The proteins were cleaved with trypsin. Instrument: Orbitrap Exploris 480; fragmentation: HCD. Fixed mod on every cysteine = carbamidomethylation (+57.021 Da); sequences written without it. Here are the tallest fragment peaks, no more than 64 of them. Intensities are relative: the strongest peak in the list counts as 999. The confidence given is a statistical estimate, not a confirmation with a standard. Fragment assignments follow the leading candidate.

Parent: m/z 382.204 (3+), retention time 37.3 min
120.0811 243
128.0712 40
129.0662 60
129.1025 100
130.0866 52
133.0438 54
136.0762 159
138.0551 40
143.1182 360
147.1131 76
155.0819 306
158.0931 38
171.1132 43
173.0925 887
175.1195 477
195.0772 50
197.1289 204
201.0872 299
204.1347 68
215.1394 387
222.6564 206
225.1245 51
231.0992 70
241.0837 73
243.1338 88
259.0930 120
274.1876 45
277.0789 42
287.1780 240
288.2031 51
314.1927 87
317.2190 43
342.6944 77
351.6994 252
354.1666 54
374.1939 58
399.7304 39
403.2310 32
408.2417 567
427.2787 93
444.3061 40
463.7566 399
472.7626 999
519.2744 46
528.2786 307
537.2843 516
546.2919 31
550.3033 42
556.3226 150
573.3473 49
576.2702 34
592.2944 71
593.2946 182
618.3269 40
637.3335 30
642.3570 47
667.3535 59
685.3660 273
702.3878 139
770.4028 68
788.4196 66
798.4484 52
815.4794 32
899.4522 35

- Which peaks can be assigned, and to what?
    158.0931 y1-NH3
  173.0925 a2
  175.1195 y1
  201.0872 b2
  215.1394 EI-CO internal
  222.6564 y3^2
  225.1245 EI-H2O internal
  231.0992 EE-CO internal
  241.0837 EE-H2O internal
  243.1338 EI internal
  259.0930 EE internal
  287.1780 y4^2
  314.1927 y2-NH3
  342.6944 y5-H2O^2
  351.6994 y5^2
  399.7304 y6-NH3^2
  408.2417 y6^2
  427.2787 y3-NH3
  444.3061 y3
  463.7566 y7-H2O^2
  472.7626 y7^2
  528.2786 y8-H2O^2
  537.2843 y8^2
  556.3226 y4-NH3
  573.3473 y4
  685.3660 y5-NH3
  702.3878 y5
  798.4484 y6-NH3
  815.4794 y6

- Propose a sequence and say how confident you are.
  AEEIEEIRR - near certain

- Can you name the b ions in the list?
  b2.